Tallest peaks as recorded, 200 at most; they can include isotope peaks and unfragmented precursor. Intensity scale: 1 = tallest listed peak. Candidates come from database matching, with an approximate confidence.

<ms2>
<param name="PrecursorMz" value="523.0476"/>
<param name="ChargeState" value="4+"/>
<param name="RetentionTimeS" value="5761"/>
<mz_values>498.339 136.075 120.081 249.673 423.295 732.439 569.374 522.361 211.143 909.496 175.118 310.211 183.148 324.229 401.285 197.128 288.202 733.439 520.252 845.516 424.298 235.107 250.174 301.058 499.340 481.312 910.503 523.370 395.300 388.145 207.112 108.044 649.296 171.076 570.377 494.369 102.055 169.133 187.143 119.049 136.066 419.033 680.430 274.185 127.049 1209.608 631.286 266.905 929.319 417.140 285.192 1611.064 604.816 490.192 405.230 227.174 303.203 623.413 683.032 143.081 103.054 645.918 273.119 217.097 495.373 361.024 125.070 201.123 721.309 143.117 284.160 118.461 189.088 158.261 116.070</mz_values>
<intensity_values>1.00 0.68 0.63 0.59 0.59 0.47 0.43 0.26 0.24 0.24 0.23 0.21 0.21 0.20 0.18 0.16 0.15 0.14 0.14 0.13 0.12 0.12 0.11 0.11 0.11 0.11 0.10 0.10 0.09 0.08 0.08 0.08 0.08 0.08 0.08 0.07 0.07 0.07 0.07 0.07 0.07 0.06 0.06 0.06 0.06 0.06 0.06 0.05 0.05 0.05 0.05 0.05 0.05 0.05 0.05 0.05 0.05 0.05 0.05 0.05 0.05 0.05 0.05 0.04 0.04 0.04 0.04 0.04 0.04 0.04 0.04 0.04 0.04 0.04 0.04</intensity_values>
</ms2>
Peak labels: 175.118 = y1+ +R, 288.202 = y2+ +I, 401.285 = y3+ +L, 498.339 = y4+ +P, 249.673 = y4++, 569.374 = y5+ +A, 285.192 = y5++, 732.439 = y6+ +Y, 845.516 = y7+ +L, 197.128 = b2+ +VP, 310.211 = b3+ +I, 423.295 = b4+ +I, 623.413 = b6+ +VT, 680.430 = b7+ +G, 909.496 = b9+ +ND, 481.312 = y4-NH3+, 169.133 = a2+, 395.300 = a4+, 171.076 = internal ST-H2O, 183.148 = internal PI-CO, 189.088 = internal ST, 201.123 = internal VT, 207.112 = internal FS-CO, 211.143 = internal PI, 217.097 = internal FS-H2O, 227.174 = internal II, 235.107 = internal FS, 273.119 = internal TGN, 324.229 = internal PII, 388.145 = internal TGND, 120.081 = immonium F, 136.075 = immonium Y, 250.174 = y4++ isotope, 424.298 = b4+ isotope, 499.340 = y4+ isotope, 570.377 = y5+ isotope, 733.439 = y6+ isotope, 910.503 = b9+ isotope
Sequence: VPIIVTGNDFSTLYAPLIR
Probability: 0.99
Modified residues: none
Error: -0.3 ppm
Bond coverage: 13 of 18
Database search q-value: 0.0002
Observed mass: 2088.161 Da

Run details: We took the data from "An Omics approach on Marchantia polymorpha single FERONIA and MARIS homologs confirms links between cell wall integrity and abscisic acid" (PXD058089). Sample source (organism): Marchantia polymorpha. Sample conditions: run type: fraction series; material: thallus with rhizoids; pooled conditions: Tak-1, Tak-2, Mpfer-1, Mpmri-1; extract: strong cation exchange fractionation; fraction: SCX fraction 6. Digestion was done with trypsin. Recorded with HCD fragmentation (instrument: Q Exactive Plus).